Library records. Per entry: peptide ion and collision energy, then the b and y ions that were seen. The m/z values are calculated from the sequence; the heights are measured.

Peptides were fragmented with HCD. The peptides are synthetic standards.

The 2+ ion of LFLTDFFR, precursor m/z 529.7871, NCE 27
175.119 / 2 [y1], 261.160 / 49 [b2]
322.187 / 1 [y2], 343.169 / 1 [y5^2+]
374.244 / 4 [b3], 399.711 / 3 [y6^2+]
469.256 / 8 [y3], 473.245 / 2 [y7^2+]
475.292 / 1 [b4], 584.283 / 13 [y4]
590.318 / 1 [b5], 685.330 / 50 [y5]
737.387 / 1 [b6], 798.414 / 100 [y6]
945.483 / 16 [y7]

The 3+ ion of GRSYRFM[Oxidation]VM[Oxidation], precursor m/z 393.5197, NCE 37
166.053 / 24 [y1], 214.130 / 6 [b2]
265.122 / 3 [y2], 301.162 / 5 [b3]
310.667 / 100 [b5^2+], 384.201 / 38 [b6^2+]
457.719 / 17 [b7^2+], 464.225 / 9 [b4]
620.326 / 2 [b5], 767.395 / 2 [b6]

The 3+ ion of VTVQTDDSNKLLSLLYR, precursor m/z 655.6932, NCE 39
175.119 / 36 [y1], 201.123 / 47 [b2]
338.182 / 18 [y2], 451.266 / 23 [y3]
503.326 / 3 [y8^2+], 529.298 / 1 [b5]
564.350 / 19 [y4], 603.864 / 4 [y10^2+]
651.382 / 80 [y5], 661.377 / 6 [y11^2+]
718.891 / 6 [y12^2+], 764.466 / 100 [y6]
769.415 / 15 [y13^2+], 833.444 / 5 [y14^2+]
877.551 / 77 [y7], 882.978 / 5 [y15^2+]
933.502 / 2 [y16^2+], 1005.646 / 21 [y8]
1119.688 / 13 [y9], 1206.720 / 15 [y10]
1321.747 / 12 [y11], 1436.774 / 10 [y12]
1537.822 / 13 [y13]

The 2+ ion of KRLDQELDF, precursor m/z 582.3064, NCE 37
166.086 / 55 [y1], 257.161 / 4 [b4^2+]
281.113 / 32 [y2], 285.203 / 6 [b2]
321.190 / 4 [b5^2+], 385.711 / 21 [b6^2+]
398.287 / 4 [b3], 442.253 / 8 [b7^2+]
499.767 / 14 [b8^2+], 513.314 / 59 [b4]
641.373 / 25 [b5], 770.416 / 100 [b6]
883.500 / 22 [b7], 998.527 / 37 [b8]
1035.510 / 2 [y8]

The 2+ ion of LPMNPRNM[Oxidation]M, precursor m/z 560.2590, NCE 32
150.058 / 20 [y1], 211.144 / 21 [b2]
297.094 / 3 [y2], 332.649 / 2 [y5^2+]
342.185 / 4 [b3], 389.670 / 1 [y6^2+]
411.137 / 3 [y3], 412.216 / 1 [b7^2+]
455.191 / 1 [y7^2+], 456.228 / 8 [b4]
503.717 / 100 [y8^2+], 567.238 / 3 [y4]
664.291 / 80 [y5], 778.333 / 78 [y6]
823.424 / 2 [b7], 909.374 / 68 [y7]
1006.427 / 25 [y8]

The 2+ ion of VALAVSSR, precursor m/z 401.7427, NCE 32
171.113 / 51 [b2], 175.119 / 15 [y1]
224.629 / 1 [y4^2+], 260.148 / 1 [y5^2+]
262.151 / 4 [y2], 284.197 / 15 [b3]
316.690 / 1 [y6^2+], 349.183 / 28 [y3]
355.234 / 4 [b4], 448.251 / 59 [y4]
519.289 / 100 [y5], 632.373 / 83 [y6]
703.410 / 41 [y7]